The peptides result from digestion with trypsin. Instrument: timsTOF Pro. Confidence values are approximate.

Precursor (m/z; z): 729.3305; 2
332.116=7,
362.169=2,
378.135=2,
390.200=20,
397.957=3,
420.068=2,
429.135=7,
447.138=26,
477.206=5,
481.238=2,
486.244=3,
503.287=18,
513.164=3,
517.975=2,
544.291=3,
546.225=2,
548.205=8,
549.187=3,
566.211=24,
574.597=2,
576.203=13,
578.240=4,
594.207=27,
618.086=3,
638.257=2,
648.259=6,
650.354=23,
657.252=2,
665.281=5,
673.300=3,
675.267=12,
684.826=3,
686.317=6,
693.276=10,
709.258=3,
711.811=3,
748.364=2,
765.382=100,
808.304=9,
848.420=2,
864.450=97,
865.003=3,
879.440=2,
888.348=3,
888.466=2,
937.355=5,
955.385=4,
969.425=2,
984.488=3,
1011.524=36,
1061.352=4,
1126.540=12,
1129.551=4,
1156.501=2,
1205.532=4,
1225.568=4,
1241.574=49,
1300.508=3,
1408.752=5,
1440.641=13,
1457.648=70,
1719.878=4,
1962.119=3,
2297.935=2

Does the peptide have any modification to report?
Affirmative: deamidation on N7.

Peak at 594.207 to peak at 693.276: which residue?
For a gap of 99.069, the match is valine (V), with residue mass 99.068.

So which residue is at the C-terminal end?
Lysine (K).

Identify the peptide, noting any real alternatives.
SEDDFVN(deam)FLNEK (99%)

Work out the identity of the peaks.
390.200 [y3]; 447.138 [b4]; 503.287 [y4]; 566.211 [a5]; 594.207 [b5]; 650.354 [y5]; 665.281 [a6]; 675.267 [b6-H2O]; 693.276 [b6]; 765.382 [y6]; 808.304 [b7]; 864.450 [y7]; 937.355 [b8-H2O]; 1011.524 [y8]; 1126.540 [y9]; 1241.574 [y10]; 1457.648 [parent]

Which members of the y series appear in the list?
y3, y4, y5, y6, y7, y8, y9 and y10.

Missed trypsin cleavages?
None present.

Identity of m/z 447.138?
m/z 447.138 is due to b4, that is, the first 4 residues (SEDD), charge 1+.